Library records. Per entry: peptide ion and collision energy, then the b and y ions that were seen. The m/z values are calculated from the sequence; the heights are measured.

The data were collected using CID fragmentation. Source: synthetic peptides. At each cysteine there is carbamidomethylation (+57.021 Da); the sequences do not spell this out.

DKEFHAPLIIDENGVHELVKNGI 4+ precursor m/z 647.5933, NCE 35
```text
moz: 187.09 relInt: 1 id: b3^2
moz: 189.12 relInt: 1 id: y2
moz: 216.13 relInt: 1 id: y4^2
moz: 243.45 relInt: 1 id: b6^3
moz: 244.13 relInt: 1 id: b2
moz: 265.67 relInt: 1 id: y5^2
moz: 303.17 relInt: 2 id: y3
moz: 313.50 relInt: 1 id: b8^3
moz: 322.21 relInt: 1 id: y6^2
moz: 329.15 relInt: 7 id: b5^2
moz: 351.19 relInt: 3 id: b9^3
moz: 364.67 relInt: 11 id: b6^2
moz: 373.17 relInt: 2 id: b3
moz: 413.20 relInt: 4 id: b7^2
moz: 427.23 relInt: 1 id: b11^3
moz: 431.26 relInt: 8 id: y4
moz: 455.26 relInt: 16 id: y8^2
moz: 469.74 relInt: 16 id: b8^2
moz: 470.24 relInt: 8 id: b12^3
moz: 475.24 relInt: 1 id: y13^3
moz: 508.26 relInt: 2 id: b13^3
moz: 512.94 relInt: 25 id: y14^3
moz: 520.24 relInt: 2 id: b4
moz: 526.28 relInt: 50 id: b9^2
moz: 527.26 relInt: 7 id: b14^3
moz: 530.33 relInt: 7 id: y5
moz: 550.63 relInt: 3 id: y15^3
moz: 560.29 relInt: 4 id: b15^3
moz: 582.82 relInt: 22 id: b10^2
moz: 588.33 relInt: 2 id: y16^3
moz: 590.33 relInt: 16 id: y11^2
moz: 605.97 relInt: 6 id: b16^3
moz: 620.68 relInt: 2 id: y17^3
moz: 640.34 relInt: 1 id: b11^2
moz: 643.41 relInt: 1 id: y6
moz: 648.99 relInt: 1 id: b17^3
moz: 654.85 relInt: 13 id: y12^2
moz: 657.30 relInt: 10 id: b5
moz: 686.68 relInt: 2 id: b18^3
moz: 690.04 relInt: 8 id: y19^3
moz: 704.86 relInt: 11 id: b12^2
moz: 712.36 relInt: 75 id: y13^2
moz: 719.70 relInt: 1 id: b19^3
moz: 728.34 relInt: 46 id: b6
moz: 739.07 relInt: 10 id: y20^3
moz: 761.88 relInt: 4 id: b13^2
moz: 762.40 relInt: 4 id: b20^3
moz: 768.90 relInt: 100 id: y14^2
moz: 772.46 relInt: 7 id: y7
moz: 790.39 relInt: 4 id: b14^2
moz: 800.42 relInt: 3 id: b21^3
moz: 819.42 relInt: 2 id: b22^3
moz: 824.78 relInt: 1 id: y22^3
moz: 825.39 relInt: 52 id: b7
moz: 825.45 relInt: 52 id: y15^2
moz: 839.93 relInt: 4 id: b15^2
moz: 881.99 relInt: 11 id: y16^2
moz: 908.45 relInt: 1 id: b16^2
moz: 909.52 relInt: 7 id: y8
moz: 930.51 relInt: 33 id: y17^2
moz: 938.47 relInt: 10 id: b8
moz: 966.03 relInt: 3 id: y18^2
moz: 972.98 relInt: 1 id: b17^2
moz: 1008.58 relInt: 1 id: y9
moz: 1029.52 relInt: 3 id: b18^2
moz: 1034.56 relInt: 1 id: y19^2
moz: 1051.56 relInt: 14 id: b9
moz: 1065.61 relInt: 1 id: y10
moz: 1079.05 relInt: 4 id: b19^2
moz: 1164.64 relInt: 1 id: b10
moz: 1172.62 relInt: 1 id: y21^2
moz: 1179.65 relInt: 1 id: y11
moz: 1200.12 relInt: 1 id: b21^2
moz: 1236.67 relInt: 1 id: y22^2
moz: 1279.67 relInt: 1 id: b11
moz: 1308.69 relInt: 1 id: y12
moz: 1408.71 relInt: 1 id: b12
moz: 1423.72 relInt: 1 id: y13
moz: 1522.75 relInt: 1 id: b13
moz: 1536.80 relInt: 1 id: y14
moz: 1649.89 relInt: 1 id: y15
```

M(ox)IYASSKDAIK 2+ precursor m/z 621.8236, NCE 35
```text
moz: 260.20 relInt: 3 id: y2
moz: 261.13 relInt: 21 id: b2
moz: 331.20 relInt: 20 id: y6^2
moz: 331.23 relInt: 20 id: y3
moz: 374.71 relInt: 2 id: y7^2
moz: 410.23 relInt: 2 id: y8^2
moz: 424.19 relInt: 33 id: b3
moz: 446.26 relInt: 10 id: y4
moz: 456.71 relInt: 1 id: b8^2
moz: 491.76 relInt: 38 id: y9^2
moz: 492.23 relInt: 38 id: b9^2
moz: 495.23 relInt: 7 id: b4
moz: 548.31 relInt: 4 id: y10^2
moz: 548.77 relInt: 4 id: b10^2
moz: 574.36 relInt: 6 id: y5
moz: 582.26 relInt: 14 id: b5
moz: 661.39 relInt: 13 id: y6
moz: 669.29 relInt: 1 id: b6
moz: 748.42 relInt: 43 id: y7
moz: 797.39 relInt: 2 id: b7
moz: 819.46 relInt: 60 id: y8
moz: 912.41 relInt: 24 id: b8
moz: 982.52 relInt: 100 id: y9
moz: 983.45 relInt: 45 id: b9
moz: 1095.60 relInt: 2 id: y10
moz: 1096.53 relInt: 22 id: b10
```

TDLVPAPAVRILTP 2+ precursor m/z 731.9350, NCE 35
```text
moz: 217.08 relInt: 3 id: b2
moz: 217.12 relInt: 3 id: y2
moz: 330.17 relInt: 22 id: b3
moz: 330.20 relInt: 22 id: y3
moz: 385.25 relInt: 1 id: y7^2
moz: 429.23 relInt: 30 id: b4
moz: 433.78 relInt: 3 id: y8^2
moz: 443.29 relInt: 1 id: y4
moz: 469.30 relInt: 1 id: y9^2
moz: 510.80 relInt: 1 id: b10^2
moz: 517.82 relInt: 21 id: y10^2
moz: 526.29 relInt: 1 id: b5
moz: 567.34 relInt: 3 id: b11^2
moz: 567.36 relInt: 3 id: y11^2
moz: 597.32 relInt: 4 id: b6
moz: 599.39 relInt: 5 id: y5
moz: 623.88 relInt: 4 id: b12^2
moz: 623.90 relInt: 4 id: y12^2
moz: 674.40 relInt: 79 id: b13^2
moz: 681.41 relInt: 1 id: y13^2
moz: 694.38 relInt: 1 id: b7
moz: 698.46 relInt: 1 id: y6
moz: 765.41 relInt: 1 id: b8
moz: 769.49 relInt: 1 id: y7
moz: 864.48 relInt: 4 id: b9
moz: 866.55 relInt: 12 id: y8
moz: 937.58 relInt: 1 id: y9
moz: 1020.58 relInt: 1 id: b10
moz: 1034.64 relInt: 100 id: y10
moz: 1133.67 relInt: 3 id: b11
moz: 1133.70 relInt: 3 id: y11
moz: 1246.75 relInt: 16 id: b12
moz: 1246.79 relInt: 16 id: y12
moz: 1347.80 relInt: 7 id: b13
```

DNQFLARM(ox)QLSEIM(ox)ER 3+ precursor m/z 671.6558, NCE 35
```text
moz: 226.10 relInt: 2 id: y3^2
moz: 230.08 relInt: 3 id: b2
moz: 304.16 relInt: 4 id: y2
moz: 347.17 relInt: 1 id: y5^2
moz: 358.14 relInt: 8 id: b3
moz: 390.68 relInt: 3 id: y6^2
moz: 423.22 relInt: 2 id: b7^2
moz: 447.22 relInt: 3 id: y7^2
moz: 451.20 relInt: 14 id: y3
moz: 496.73 relInt: 7 id: b8^2
moz: 505.20 relInt: 20 id: b4
moz: 511.25 relInt: 4 id: y8^2
moz: 560.76 relInt: 20 id: b9^2
moz: 564.28 relInt: 26 id: y4
moz: 584.77 relInt: 13 id: y9^2
moz: 617.31 relInt: 100 id: b10^2
moz: 618.29 relInt: 33 id: b5
moz: 660.82 relInt: 35 id: b11^2
moz: 662.82 relInt: 85 id: y10^2
moz: 689.33 relInt: 17 id: b6
moz: 693.32 relInt: 22 id: y5
moz: 698.34 relInt: 52 id: y11^2
moz: 725.34 relInt: 20 id: b12^2
moz: 754.88 relInt: 48 id: y12^2
moz: 780.36 relInt: 94 id: y6
moz: 828.42 relInt: 62 id: y13^2
moz: 845.43 relInt: 5 id: b7
moz: 855.40 relInt: 13 id: b14^2
moz: 892.45 relInt: 20 id: y14^2
moz: 893.44 relInt: 15 id: y7
moz: 919.92 relInt: 4 id: b15^2
moz: 992.46 relInt: 2 id: b8
moz: 1021.50 relInt: 4 id: y8
moz: 1120.52 relInt: 3 id: b9
moz: 1168.53 relInt: 3 id: y9
moz: 1233.60 relInt: 2 id: b10
moz: 1320.64 relInt: 1 id: b11
moz: 1449.68 relInt: 1 id: b12
moz: 1562.76 relInt: 1 id: b13
```

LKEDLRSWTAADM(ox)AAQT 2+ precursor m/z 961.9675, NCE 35
```text
moz: 319.16 relInt: 1 id: y3
moz: 371.23 relInt: 1 id: b3
moz: 390.20 relInt: 1 id: y4
moz: 486.26 relInt: 9 id: b4
moz: 537.23 relInt: 4 id: y5
moz: 565.30 relInt: 1 id: b9^2
moz: 599.34 relInt: 2 id: b5
moz: 636.34 relInt: 1 id: b11^2
moz: 652.26 relInt: 2 id: y6
moz: 662.80 relInt: 1 id: y12^2
moz: 693.85 relInt: 2 id: b12^2
moz: 719.34 relInt: 1 id: y13^2
moz: 723.30 relInt: 4 id: y7
moz: 755.44 relInt: 10 id: b6
moz: 767.37 relInt: 6 id: b13^2
moz: 794.33 relInt: 8 id: y8
moz: 802.89 relInt: 10 id: b14^2
moz: 838.41 relInt: 31 id: b15^2
moz: 841.38 relInt: 1 id: y15^2
moz: 842.47 relInt: 8 id: b7
moz: 895.38 relInt: 6 id: y9
moz: 902.44 relInt: 100 id: b16^2
moz: 905.43 relInt: 17 id: y16^2
moz: 1028.55 relInt: 16 id: b8
moz: 1081.46 relInt: 2 id: y10
moz: 1129.60 relInt: 8 id: b9
moz: 1168.49 relInt: 2 id: y11
moz: 1200.64 relInt: 18 id: b10
moz: 1271.67 relInt: 21 id: b11
moz: 1324.59 relInt: 4 id: y12
moz: 1386.70 relInt: 28 id: b12
moz: 1437.68 relInt: 16 id: y13
moz: 1533.74 relInt: 3 id: b13
moz: 1552.71 relInt: 2 id: y14
moz: 1604.77 relInt: 3 id: b14
moz: 1675.81 relInt: 7 id: b15
moz: 1681.75 relInt: 3 id: y15
moz: 1809.84 relInt: 1 id: y16
```

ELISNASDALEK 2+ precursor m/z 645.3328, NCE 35
```text
moz: 243.13 relInt: 14 id: b2
moz: 276.16 relInt: 7 id: y2
moz: 356.22 relInt: 7 id: b3
moz: 367.19 relInt: 1 id: y7^2
moz: 389.24 relInt: 7 id: y3
moz: 424.21 relInt: 1 id: y8^2
moz: 443.25 relInt: 3 id: b4
moz: 460.28 relInt: 9 id: y4
moz: 467.73 relInt: 6 id: y9^2
moz: 524.27 relInt: 36 id: y10^2
moz: 557.29 relInt: 3 id: b5
moz: 575.30 relInt: 15 id: y5
moz: 580.81 relInt: 4 id: y11^2
moz: 628.33 relInt: 19 id: b6
moz: 662.34 relInt: 60 id: y6
moz: 715.36 relInt: 3 id: b7
moz: 733.37 relInt: 51 id: y7
moz: 830.39 relInt: 6 id: b8
moz: 847.42 relInt: 36 id: y8
moz: 901.43 relInt: 2 id: b9
moz: 934.45 relInt: 100 id: y9
moz: 1014.51 relInt: 3 id: b10
moz: 1047.53 relInt: 29 id: y10
moz: 1143.55 relInt: 3 id: b11
moz: 1160.62 relInt: 1 id: y11
```

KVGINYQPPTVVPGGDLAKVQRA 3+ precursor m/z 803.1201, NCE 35
```text
moz: 228.17 relInt: 1 id: b2
moz: 237.15 relInt: 1 id: y4^2
moz: 246.16 relInt: 1 id: y2
moz: 285.19 relInt: 1 id: b3
moz: 336.71 relInt: 1 id: y6^2
moz: 374.21 relInt: 2 id: y3
moz: 393.25 relInt: 3 id: y7^2
moz: 398.28 relInt: 4 id: b4
moz: 402.22 relInt: 1 id: b7^2
moz: 450.75 relInt: 1 id: b8^2
moz: 450.77 relInt: 1 id: y8^2
moz: 473.28 relInt: 6 id: y4
moz: 479.28 relInt: 2 id: y9^2
moz: 499.28 relInt: 1 id: b9^2
moz: 507.79 relInt: 2 id: y10^2
moz: 512.32 relInt: 4 id: b5
moz: 549.80 relInt: 2 id: b10^2
moz: 556.31 relInt: 61 id: y11^2
moz: 599.33 relInt: 6 id: b11^2
moz: 601.38 relInt: 7 id: y5
moz: 605.85 relInt: 13 id: y12^2
moz: 648.87 relInt: 7 id: b12^2
moz: 655.38 relInt: 1 id: y13^2
moz: 672.42 relInt: 8 id: y6
moz: 675.38 relInt: 7 id: b6
moz: 697.40 relInt: 3 id: b13^2
moz: 705.91 relInt: 2 id: y14^2
moz: 725.91 relInt: 3 id: b14^2
moz: 754.42 relInt: 4 id: b15^2
moz: 754.43 relInt: 4 id: y15^2
moz: 785.50 relInt: 19 id: y7
moz: 803.44 relInt: 1 id: b7
moz: 811.93 relInt: 1 id: b16^2
moz: 866.99 relInt: 3 id: y17^2
moz: 868.47 relInt: 2 id: b17^2
moz: 900.49 relInt: 5 id: b8
moz: 900.53 relInt: 5 id: y8
moz: 903.99 relInt: 3 id: b18^2
moz: 948.52 relInt: 6 id: y18^2
moz: 957.55 relInt: 5 id: y9
moz: 968.04 relInt: 2 id: b19^2
moz: 997.55 relInt: 2 id: b9
moz: 1005.54 relInt: 9 id: y19^2
moz: 1014.57 relInt: 10 id: y10
moz: 1017.57 relInt: 5 id: b20^2
moz: 1081.60 relInt: 3 id: b21^2
moz: 1090.59 relInt: 8 id: y21^2
moz: 1098.59 relInt: 4 id: b10
moz: 1111.62 relInt: 100 id: y11
moz: 1140.13 relInt: 3 id: y22^2
moz: 1159.65 relInt: 1 id: b22^2
moz: 1197.66 relInt: 9 id: b11
moz: 1210.69 relInt: 6 id: y12
moz: 1296.73 relInt: 24 id: b12
moz: 1309.76 relInt: 1 id: y13
moz: 1410.81 relInt: 1 id: y14
moz: 1450.81 relInt: 1 id: b14
moz: 1507.83 relInt: 1 id: b15
moz: 1507.86 relInt: 1 id: y15
moz: 1604.91 relInt: 1 id: y16
moz: 1622.85 relInt: 1 id: b16
moz: 1735.94 relInt: 1 id: b17
moz: 1806.97 relInt: 1 id: b18
```

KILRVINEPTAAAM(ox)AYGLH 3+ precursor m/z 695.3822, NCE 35
```text
moz: 242.19 relInt: 2 id: b2
moz: 245.13 relInt: 5 id: y4^2
moz: 256.19 relInt: 2 id: b4^2
moz: 269.16 relInt: 8 id: y2
moz: 326.18 relInt: 28 id: y3
moz: 354.16 relInt: 11 id: y6^2
moz: 355.27 relInt: 5 id: b3
moz: 362.27 relInt: 7 id: b6^2
moz: 419.29 relInt: 8 id: b7^2
moz: 425.20 relInt: 9 id: y8^2
moz: 460.72 relInt: 8 id: y9^2
moz: 483.81 relInt: 42 id: b8^2
moz: 489.25 relInt: 25 id: y4
moz: 511.24 relInt: 14 id: y10^2
moz: 511.37 relInt: 14 id: b4
moz: 532.33 relInt: 28 id: b9^2
moz: 559.77 relInt: 57 id: y11^2
moz: 560.28 relInt: 76 id: y5
moz: 582.86 relInt: 30 id: b10^2
moz: 610.44 relInt: 28 id: b5
moz: 618.38 relInt: 49 id: b11^2
moz: 624.29 relInt: 15 id: y12^2
moz: 653.90 relInt: 100 id: b12^2
moz: 681.31 relInt: 35 id: y13^2
moz: 689.41 relInt: 10 id: b13^2
moz: 707.32 relInt: 39 id: y6
moz: 723.52 relInt: 16 id: b6
moz: 762.93 relInt: 27 id: b14^2
moz: 778.36 relInt: 81 id: y7
moz: 787.39 relInt: 5 id: y15^2
moz: 798.45 relInt: 40 id: b15^2
moz: 837.57 relInt: 26 id: b7
moz: 849.39 relInt: 71 id: y8
moz: 865.44 relInt: 5 id: y16^2
moz: 879.98 relInt: 30 id: b16^2
moz: 908.49 relInt: 24 id: b17^2
moz: 920.43 relInt: 37 id: y9
moz: 921.98 relInt: 48 id: y17^2
moz: 965.03 relInt: 52 id: b18^2
moz: 966.61 relInt: 75 id: b8
moz: 978.52 relInt: 81 id: y18^2
moz: 1021.48 relInt: 14 id: y10
moz: 1063.66 relInt: 7 id: b9
moz: 1118.53 relInt: 24 id: y11
moz: 1164.71 relInt: 7 id: b10
moz: 1235.75 relInt: 33 id: b11
moz: 1247.57 relInt: 3 id: y12
moz: 1306.78 relInt: 2 id: b12
moz: 1361.62 relInt: 1 id: y13
moz: 1377.82 relInt: 2 id: b13
```

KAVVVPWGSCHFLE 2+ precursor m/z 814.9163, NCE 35
```text
moz: 261.14 relInt: 1 id: y2
moz: 299.21 relInt: 4 id: b3
moz: 398.28 relInt: 10 id: b4
moz: 408.21 relInt: 1 id: y3
moz: 419.25 relInt: 1 id: b8^2
moz: 425.18 relInt: 1 id: y7^2
moz: 497.34 relInt: 41 id: b5
moz: 518.22 relInt: 1 id: y8^2
moz: 542.78 relInt: 1 id: b10^2
moz: 545.27 relInt: 1 id: y4
moz: 566.75 relInt: 1 id: y9^2
moz: 594.40 relInt: 1 id: b6
moz: 611.31 relInt: 7 id: b11^2
moz: 616.28 relInt: 1 id: y10^2
moz: 665.82 relInt: 3 id: y11^2
moz: 684.85 relInt: 31 id: b12^2
moz: 705.30 relInt: 3 id: y5
moz: 715.35 relInt: 1 id: y12^2
moz: 741.39 relInt: 54 id: b13^2
moz: 750.87 relInt: 3 id: y13^2
moz: 780.48 relInt: 5 id: b7
moz: 792.33 relInt: 4 id: y6
moz: 837.50 relInt: 2 id: b8
moz: 849.36 relInt: 5 id: y7
moz: 924.53 relInt: 2 id: b9
moz: 1035.44 relInt: 3 id: y8
moz: 1084.56 relInt: 3 id: b10
moz: 1132.49 relInt: 100 id: y9
moz: 1221.62 relInt: 3 id: b11
moz: 1231.56 relInt: 14 id: y10
moz: 1330.62 relInt: 5 id: y11
moz: 1368.69 relInt: 1 id: b12
moz: 1429.69 relInt: 2 id: y12
moz: 1481.77 relInt: 1 id: b13
moz: 1500.73 relInt: 2 id: y13
```

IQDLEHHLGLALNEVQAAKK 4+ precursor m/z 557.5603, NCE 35
```text
moz: 209.14 relInt: 1 id: y4^2
moz: 215.47 relInt: 1 id: y6^3
moz: 242.15 relInt: 22 id: b2
moz: 258.49 relInt: 2 id: y7^3
moz: 275.21 relInt: 2 id: y2
moz: 296.50 relInt: 1 id: y8^3
moz: 322.71 relInt: 10 id: y6^2
moz: 329.51 relInt: 2 id: b8^3
moz: 334.20 relInt: 1 id: y9^3
moz: 346.24 relInt: 4 id: y3
moz: 348.51 relInt: 1 id: b9^3
moz: 357.18 relInt: 10 id: b3
moz: 357.88 relInt: 4 id: y10^3
moz: 368.68 relInt: 1 id: b6^2
moz: 386.21 relInt: 1 id: b10^3
moz: 387.23 relInt: 2 id: y7^2
moz: 395.57 relInt: 2 id: y11^3
moz: 409.89 relInt: 2 id: b11^3
moz: 414.58 relInt: 1 id: y12^3
moz: 417.28 relInt: 16 id: y4
moz: 437.21 relInt: 9 id: b7^2
moz: 444.25 relInt: 6 id: y8^2
moz: 452.27 relInt: 3 id: y13^3
moz: 470.26 relInt: 3 id: b4
moz: 493.76 relInt: 21 id: b8^2
moz: 497.96 relInt: 28 id: y14^3
moz: 522.27 relInt: 3 id: b9^2
moz: 528.61 relInt: 21 id: b14^3
moz: 536.31 relInt: 6 id: y10^2
moz: 543.65 relInt: 22 id: y15^3
moz: 545.34 relInt: 42 id: y5
moz: 561.63 relInt: 1 id: b15^3
moz: 578.81 relInt: 8 id: b10^2
moz: 586.66 relInt: 8 id: y16^3
moz: 592.85 relInt: 6 id: y11^2
moz: 599.30 relInt: 4 id: b5
moz: 604.32 relInt: 4 id: b16^3
moz: 614.33 relInt: 20 id: b11^2
moz: 621.36 relInt: 31 id: y12^2
moz: 624.35 relInt: 43 id: y17^3
moz: 644.41 relInt: 15 id: y6
moz: 651.68 relInt: 5 id: b18^3
moz: 670.87 relInt: 16 id: b12^2
moz: 705.38 relInt: 100 id: y19^3
moz: 727.89 relInt: 25 id: b13^2
moz: 736.36 relInt: 10 id: b6
moz: 746.44 relInt: 7 id: y14^2
moz: 773.45 relInt: 6 id: y7
moz: 792.41 relInt: 84 id: b14^2
moz: 814.97 relInt: 3 id: y15^2
moz: 841.95 relInt: 9 id: b15^2
moz: 873.42 relInt: 3 id: b7
moz: 879.49 relInt: 4 id: y16^2
moz: 887.49 relInt: 8 id: y8
moz: 905.98 relInt: 1 id: b16^2
moz: 941.49 relInt: 3 id: b17^2
moz: 977.01 relInt: 4 id: b18^2
moz: 986.51 relInt: 2 id: b8
moz: 993.54 relInt: 1 id: y18^2
moz: 1000.58 relInt: 1 id: y9
moz: 1043.53 relInt: 1 id: b9
moz: 1057.57 relInt: 1 id: y19^2
moz: 1071.62 relInt: 1 id: y10
moz: 1156.61 relInt: 1 id: b10
moz: 1184.70 relInt: 1 id: y11
moz: 1227.65 relInt: 1 id: b11
moz: 1354.81 relInt: 1 id: y13
```

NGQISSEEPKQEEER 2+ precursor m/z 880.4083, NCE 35
```text
moz: 300.13 relInt: 10 id: b3
moz: 304.16 relInt: 9 id: y2
moz: 413.21 relInt: 5 id: b4
moz: 433.20 relInt: 7 id: y3
moz: 500.25 relInt: 2 id: b5
moz: 535.76 relInt: 1 id: b10^2
moz: 562.25 relInt: 9 id: y4
moz: 587.27 relInt: 2 id: y9^2
moz: 587.28 relInt: 2 id: b6
moz: 630.79 relInt: 2 id: y10^2
moz: 664.31 relInt: 5 id: b12^2
moz: 674.30 relInt: 15 id: y11^2
moz: 690.31 relInt: 13 id: y5
moz: 716.32 relInt: 6 id: b7
moz: 728.83 relInt: 1 id: b13^2
moz: 730.85 relInt: 17 id: y12^2
moz: 793.35 relInt: 3 id: b14^2
moz: 794.88 relInt: 10 id: y13^2
moz: 818.40 relInt: 8 id: y6
moz: 823.39 relInt: 8 id: y14^2
moz: 845.36 relInt: 14 id: b8
moz: 915.45 relInt: 100 id: y7
moz: 942.42 relInt: 2 id: b9
moz: 1044.50 relInt: 32 id: y8
moz: 1070.51 relInt: 1 id: b10
moz: 1173.54 relInt: 14 id: y9
moz: 1198.57 relInt: 8 id: b11
moz: 1260.57 relInt: 26 id: y10
moz: 1327.61 relInt: 4 id: b12
moz: 1347.60 relInt: 52 id: y11
moz: 1456.66 relInt: 12 id: b13
moz: 1460.69 relInt: 13 id: y12
moz: 1585.70 relInt: 3 id: b14
moz: 1588.74 relInt: 1 id: y13
```

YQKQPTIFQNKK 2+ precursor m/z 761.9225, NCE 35
```text
moz: 275.21 relInt: 4 id: y2
moz: 292.13 relInt: 13 id: b2
moz: 389.23 relInt: 2 id: y6^2
moz: 389.25 relInt: 2 id: y3
moz: 420.22 relInt: 5 id: b3
moz: 430.24 relInt: 1 id: b7^2
moz: 488.28 relInt: 1 id: y8^2
moz: 517.31 relInt: 2 id: y4
moz: 548.28 relInt: 45 id: b4
moz: 552.31 relInt: 2 id: y9^2
moz: 567.80 relInt: 1 id: b9^2
moz: 616.36 relInt: 26 id: y10^2
moz: 624.82 relInt: 1 id: b10^2
moz: 645.34 relInt: 1 id: b5
moz: 664.38 relInt: 12 id: y5
moz: 680.39 relInt: 3 id: y11^2
moz: 688.87 relInt: 7 id: b11^2
moz: 746.38 relInt: 1 id: b6
moz: 777.46 relInt: 3 id: y6
moz: 859.47 relInt: 6 id: b7
moz: 878.51 relInt: 2 id: y7
moz: 975.56 relInt: 100 id: y8
moz: 1006.54 relInt: 3 id: b8
moz: 1103.62 relInt: 14 id: y9
moz: 1134.59 relInt: 3 id: b9
moz: 1231.72 relInt: 13 id: y10
moz: 1248.64 relInt: 2 id: b10
moz: 1359.77 relInt: 1 id: y11
moz: 1376.73 relInt: 2 id: b11
```

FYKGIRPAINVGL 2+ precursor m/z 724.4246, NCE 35
```text
moz: 288.19 relInt: 1 id: y3
moz: 311.14 relInt: 3 id: b2
moz: 383.22 relInt: 1 id: b6^2
moz: 402.23 relInt: 2 id: y4
moz: 420.26 relInt: 1 id: y8^2
moz: 439.23 relInt: 2 id: b3
moz: 467.27 relInt: 3 id: b8^2
moz: 496.26 relInt: 5 id: b4
moz: 505.31 relInt: 1 id: y10^2
moz: 515.32 relInt: 2 id: y5
moz: 523.81 relInt: 5 id: b9^2
moz: 569.36 relInt: 30 id: y11^2
moz: 580.83 relInt: 46 id: b10^2
moz: 586.36 relInt: 2 id: y6
moz: 609.34 relInt: 12 id: b5
moz: 630.37 relInt: 100 id: b11^2
moz: 650.89 relInt: 9 id: y12^2
moz: 658.88 relInt: 28 id: b12^2
moz: 683.41 relInt: 13 id: y7
moz: 765.44 relInt: 24 id: b6
moz: 839.51 relInt: 14 id: y8
moz: 862.49 relInt: 1 id: b7
moz: 933.53 relInt: 5 id: b8
moz: 952.59 relInt: 5 id: y9
moz: 1009.62 relInt: 37 id: y10
moz: 1046.61 relInt: 20 id: b9
moz: 1137.71 relInt: 7 id: y11
moz: 1160.66 relInt: 10 id: b10
moz: 1259.73 relInt: 2 id: b11
moz: 1300.77 relInt: 1 id: y12
moz: 1316.75 relInt: 1 id: b12
```